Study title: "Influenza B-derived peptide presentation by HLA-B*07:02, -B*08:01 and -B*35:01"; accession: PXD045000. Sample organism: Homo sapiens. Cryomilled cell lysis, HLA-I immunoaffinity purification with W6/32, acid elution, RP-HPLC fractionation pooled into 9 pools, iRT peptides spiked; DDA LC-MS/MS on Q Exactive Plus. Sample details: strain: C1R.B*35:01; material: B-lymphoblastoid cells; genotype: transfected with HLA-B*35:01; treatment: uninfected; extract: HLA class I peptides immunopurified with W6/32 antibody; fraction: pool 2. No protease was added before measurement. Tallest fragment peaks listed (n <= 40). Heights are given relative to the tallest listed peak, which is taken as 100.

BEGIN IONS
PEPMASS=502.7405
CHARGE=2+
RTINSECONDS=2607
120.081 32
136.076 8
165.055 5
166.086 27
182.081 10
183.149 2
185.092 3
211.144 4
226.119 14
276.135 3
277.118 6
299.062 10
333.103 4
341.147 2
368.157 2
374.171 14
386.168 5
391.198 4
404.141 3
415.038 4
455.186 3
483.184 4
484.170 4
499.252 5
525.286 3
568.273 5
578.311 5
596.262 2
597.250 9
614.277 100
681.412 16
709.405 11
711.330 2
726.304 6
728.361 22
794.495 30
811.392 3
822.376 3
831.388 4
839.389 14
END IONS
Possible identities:
1) IPSSNDPQF [near certain]
Modified residues: none
Elemental formula: C44H65N11O16
Mass error: +5.3 ppm
Matched intensity: 62%
Cleavages seen: 5 of 8
Order taken from the database: I1-P2, S3-N5
Peak assignments: 120.081 is immonium F | 166.086 is y1 | 183.149 is a2 | 185.092 is PS internal | 211.144 is b2 | 226.119 is PQ internal | 276.135 is y2-H2O | 277.118 is y2-NH3 | 341.147 is DPQ internal | 374.171 is y3-NH3 | 386.168 is PSSN internal | 391.198 is y3 | 404.141 is SSND internal | 455.186 is NDPQ internal | 499.252 is b5 | 596.262 is b6-H2O | 597.250 is b6-NH3 | 614.277 is b6 | 711.330 is b7 | 811.392 is a8 | 839.389 is b8